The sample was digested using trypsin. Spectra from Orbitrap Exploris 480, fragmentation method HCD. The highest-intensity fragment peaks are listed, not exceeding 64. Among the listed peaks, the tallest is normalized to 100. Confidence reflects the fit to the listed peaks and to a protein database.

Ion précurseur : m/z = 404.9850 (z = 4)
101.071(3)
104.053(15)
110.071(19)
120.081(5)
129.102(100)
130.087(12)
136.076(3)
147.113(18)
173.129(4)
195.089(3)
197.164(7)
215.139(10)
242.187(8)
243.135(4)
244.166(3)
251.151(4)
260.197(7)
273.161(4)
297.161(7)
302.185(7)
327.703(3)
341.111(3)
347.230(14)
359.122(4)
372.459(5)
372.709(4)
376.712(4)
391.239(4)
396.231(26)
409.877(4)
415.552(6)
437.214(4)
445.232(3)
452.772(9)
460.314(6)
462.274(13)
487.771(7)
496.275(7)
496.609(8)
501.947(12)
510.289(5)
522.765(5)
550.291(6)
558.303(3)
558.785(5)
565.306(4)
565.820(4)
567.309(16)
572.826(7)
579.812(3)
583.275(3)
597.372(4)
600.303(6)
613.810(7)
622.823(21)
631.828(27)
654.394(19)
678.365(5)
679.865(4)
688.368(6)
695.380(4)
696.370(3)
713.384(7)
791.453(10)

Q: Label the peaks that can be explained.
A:
ion	m/z
imm. H	110.07
y1-H2O	129.10
y1-NH3	130.09
y1	147.11
int(HG)	195.09
int(IE-CO)	215.14
b2	242.19
int(IE)	243.14
int(LH)	251.15
y2	260.20
y8(3+)	302.19
y6(2+)	327.70
int(END-H2O)	341.11
y3	347.23
int(END)	359.12
y13(4+)	376.71
y7(2+)	396.23
int(LHGH)	445.23
y8(2+)	452.77
y4	460.31
y13(3+)	501.95
y9(2+)	510.29
y10-H2O(2+)	558.30
y10(2+)	567.31
y5	597.37
y11-H2O(2+)	622.82
y11(2+)	631.83
y6	654.39
y12-NH3(2+)	679.87
y12(2+)	688.37
b6-H2O	695.38
b6	713.38
y7	791.45

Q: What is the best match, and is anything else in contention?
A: IKIENDLHGHISLK
Confidence: confident
Lower-ranked matches: none found